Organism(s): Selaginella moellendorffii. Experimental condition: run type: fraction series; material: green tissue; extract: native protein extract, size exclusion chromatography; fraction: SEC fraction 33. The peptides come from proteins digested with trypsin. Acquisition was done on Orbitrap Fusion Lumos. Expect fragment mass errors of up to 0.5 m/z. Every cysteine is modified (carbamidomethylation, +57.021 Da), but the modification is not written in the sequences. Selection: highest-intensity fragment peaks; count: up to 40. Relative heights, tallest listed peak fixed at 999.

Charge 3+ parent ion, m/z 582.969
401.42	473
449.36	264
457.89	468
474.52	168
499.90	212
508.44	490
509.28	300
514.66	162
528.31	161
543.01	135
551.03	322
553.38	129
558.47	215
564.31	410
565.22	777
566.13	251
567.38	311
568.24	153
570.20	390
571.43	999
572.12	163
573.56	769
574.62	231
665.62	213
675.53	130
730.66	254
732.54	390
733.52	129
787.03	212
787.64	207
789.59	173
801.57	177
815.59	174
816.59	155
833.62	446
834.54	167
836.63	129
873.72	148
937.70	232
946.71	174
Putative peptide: RM[+15.9949]GNINVLTGSNGEIR
How sure: 99%
Modifications: oxidation on M2; Molecular formula: C70H123N25O25S; Calculated mass: 1745.8843 Da; Matched intensity: 32%; Bond coverage: 6 of 15; Precursor neutral mass: 1745.885 Da
Peak identities: 474.52: y4, 675.53: y6, 732.54: y7, 833.62: y8, 946.71: y9, 801.57: b7, 401.42: b7(2+), 457.89: b8(2+), 508.44: b9(2+), 730.66: b14(2+), 787.03: b15(2+) or y15-18(2+), 733.52: y7 M+1, 834.54: y8 M+1